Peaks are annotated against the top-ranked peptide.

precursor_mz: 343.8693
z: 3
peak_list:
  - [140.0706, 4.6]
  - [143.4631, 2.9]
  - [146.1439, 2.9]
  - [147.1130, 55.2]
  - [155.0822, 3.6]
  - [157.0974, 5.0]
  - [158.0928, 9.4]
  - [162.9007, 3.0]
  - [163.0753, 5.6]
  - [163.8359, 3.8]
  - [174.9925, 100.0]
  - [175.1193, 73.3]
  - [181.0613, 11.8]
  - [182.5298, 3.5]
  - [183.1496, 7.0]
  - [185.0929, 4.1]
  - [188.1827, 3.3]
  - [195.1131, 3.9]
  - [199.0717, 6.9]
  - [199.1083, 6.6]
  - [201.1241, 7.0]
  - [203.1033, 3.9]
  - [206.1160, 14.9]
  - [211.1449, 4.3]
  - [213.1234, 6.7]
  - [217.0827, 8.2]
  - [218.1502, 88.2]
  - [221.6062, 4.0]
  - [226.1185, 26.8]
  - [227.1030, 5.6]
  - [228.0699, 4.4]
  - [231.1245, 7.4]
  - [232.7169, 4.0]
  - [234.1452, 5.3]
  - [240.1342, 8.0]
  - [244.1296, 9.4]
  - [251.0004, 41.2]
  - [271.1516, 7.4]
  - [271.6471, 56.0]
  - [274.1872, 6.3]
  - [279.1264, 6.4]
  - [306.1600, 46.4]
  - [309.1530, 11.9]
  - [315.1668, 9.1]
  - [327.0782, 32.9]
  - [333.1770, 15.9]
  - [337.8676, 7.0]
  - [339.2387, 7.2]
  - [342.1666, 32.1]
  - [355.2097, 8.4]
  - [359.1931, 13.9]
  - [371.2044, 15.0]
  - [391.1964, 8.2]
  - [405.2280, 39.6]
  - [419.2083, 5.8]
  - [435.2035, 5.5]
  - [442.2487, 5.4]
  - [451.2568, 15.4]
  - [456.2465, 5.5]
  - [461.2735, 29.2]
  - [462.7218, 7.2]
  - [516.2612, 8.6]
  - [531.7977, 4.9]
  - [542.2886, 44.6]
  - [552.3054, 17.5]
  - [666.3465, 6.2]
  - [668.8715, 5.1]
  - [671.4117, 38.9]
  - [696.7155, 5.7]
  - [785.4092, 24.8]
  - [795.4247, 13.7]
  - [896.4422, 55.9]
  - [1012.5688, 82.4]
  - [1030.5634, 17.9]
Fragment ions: 147.1130 is y1 +K | 218.1502 is y2 +A | 333.1770 is y3 +D | 461.2735 is y4 +K | 671.4117 is y6 +PL | 451.2568 is y8++ +ET | 359.1931 is b3 +KET | 456.2465 is b4 +P | 442.2487 is b8++ | 201.1241 is y2-NH3 | 315.1668 is y3-H2O | 240.1342 is b2-H2O | 342.1666 is b3-NH3 | 552.3054 is b5-NH3 | 795.4247 is b7-NH3 | 337.8676 is p-H2O+++ | 339.2387 is internal-PLK
Peptide call: KETPLKDAK (prob. 99%)
Modified residues: none
Precursor error: -0.5 ppm
Share of listed intensity explained: 29%
Cleavages seen: 7 of 8

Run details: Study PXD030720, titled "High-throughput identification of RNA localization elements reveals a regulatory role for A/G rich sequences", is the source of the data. Species sampled: Mus musculus. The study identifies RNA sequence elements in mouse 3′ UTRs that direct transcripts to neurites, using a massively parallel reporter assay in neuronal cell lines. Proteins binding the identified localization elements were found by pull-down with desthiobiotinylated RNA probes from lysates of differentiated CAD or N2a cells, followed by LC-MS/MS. The sample: material: RNA pull-down eluate from differentiated neuronal cell lysate; extract: desthiobiotinylated RNA affinity purification. The digesting enzyme was trypsin. Mass spectrometer: Q Exactive HF. Multiply charged fragments may be listed at their singly charged m/z, since the data were charge-deconvoluted.